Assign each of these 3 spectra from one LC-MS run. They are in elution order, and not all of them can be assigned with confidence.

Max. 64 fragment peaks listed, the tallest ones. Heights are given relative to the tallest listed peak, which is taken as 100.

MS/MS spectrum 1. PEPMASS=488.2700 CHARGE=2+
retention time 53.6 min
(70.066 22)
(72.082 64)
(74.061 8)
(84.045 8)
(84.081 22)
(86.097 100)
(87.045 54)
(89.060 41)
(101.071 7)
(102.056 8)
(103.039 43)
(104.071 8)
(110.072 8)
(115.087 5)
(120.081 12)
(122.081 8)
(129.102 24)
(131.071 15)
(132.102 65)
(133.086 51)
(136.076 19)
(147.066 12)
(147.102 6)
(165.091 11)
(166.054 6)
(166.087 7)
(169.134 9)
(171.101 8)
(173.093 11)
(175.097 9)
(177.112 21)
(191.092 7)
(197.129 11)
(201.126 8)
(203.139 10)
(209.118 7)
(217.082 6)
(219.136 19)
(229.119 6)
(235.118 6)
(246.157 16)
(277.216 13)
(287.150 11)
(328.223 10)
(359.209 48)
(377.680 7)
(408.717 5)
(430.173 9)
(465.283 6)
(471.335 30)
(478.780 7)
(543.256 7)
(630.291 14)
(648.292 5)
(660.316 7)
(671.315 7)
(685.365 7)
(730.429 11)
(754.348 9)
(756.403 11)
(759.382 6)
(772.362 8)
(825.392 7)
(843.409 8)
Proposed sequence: unassigned

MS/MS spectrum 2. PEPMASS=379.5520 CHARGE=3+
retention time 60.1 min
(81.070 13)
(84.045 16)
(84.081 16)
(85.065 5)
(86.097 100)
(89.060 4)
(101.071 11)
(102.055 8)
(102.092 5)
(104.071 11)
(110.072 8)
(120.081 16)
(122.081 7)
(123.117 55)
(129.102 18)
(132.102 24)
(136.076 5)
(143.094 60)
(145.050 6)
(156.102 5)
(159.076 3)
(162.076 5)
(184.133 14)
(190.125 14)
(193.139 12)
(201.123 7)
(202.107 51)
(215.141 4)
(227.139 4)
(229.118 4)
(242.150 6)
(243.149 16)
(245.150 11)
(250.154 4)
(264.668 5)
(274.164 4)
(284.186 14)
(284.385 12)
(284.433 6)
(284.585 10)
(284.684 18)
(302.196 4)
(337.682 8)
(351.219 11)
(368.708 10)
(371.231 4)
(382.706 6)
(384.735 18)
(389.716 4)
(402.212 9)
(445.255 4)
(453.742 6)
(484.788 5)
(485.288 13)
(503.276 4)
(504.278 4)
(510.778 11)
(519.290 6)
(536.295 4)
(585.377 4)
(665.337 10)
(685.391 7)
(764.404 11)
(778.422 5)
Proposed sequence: VEIREHIQL, 70%
Peaks accounted for:
84.05 → E-H2O immonium
86.10 → L/I immonium
101.07 → Q immonium
102.06 → E immonium
110.07 → H immonium
132.10 → y1
201.12 → a2
229.12 → b2
242.15 → y2-H2O
382.71 → b6²⁺
389.72 → y6-NH3²⁺
503.28 → b8²⁺
510.78 → y8-NH3²⁺
519.29 → y8²⁺
536.30 → int IREH
764.40 → b6
778.42 → y6-NH3

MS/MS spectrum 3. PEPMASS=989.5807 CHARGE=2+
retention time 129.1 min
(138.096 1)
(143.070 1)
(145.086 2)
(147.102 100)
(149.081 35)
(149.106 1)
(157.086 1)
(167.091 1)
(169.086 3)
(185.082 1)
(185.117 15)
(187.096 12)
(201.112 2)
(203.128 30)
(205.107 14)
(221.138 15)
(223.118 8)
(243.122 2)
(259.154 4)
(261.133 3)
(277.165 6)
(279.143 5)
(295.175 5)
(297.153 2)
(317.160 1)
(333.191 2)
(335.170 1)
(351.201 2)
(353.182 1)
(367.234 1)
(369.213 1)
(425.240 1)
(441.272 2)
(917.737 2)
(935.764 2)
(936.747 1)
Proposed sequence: unidentified

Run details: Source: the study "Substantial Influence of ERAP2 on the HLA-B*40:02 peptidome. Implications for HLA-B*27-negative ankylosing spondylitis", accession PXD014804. This sample is of Homo sapiens origin. Sample conditions: strain: HMy2.C1R transfected with HLA-B*40:02; material: B lymphoblastoid cells; extract: HLA class I-bound peptides (W6/32 immunoaffinity, acid elution). Take into account that no protease digestion was applied to these peptides. Data were collected with HCD fragmentation on Q Exactive.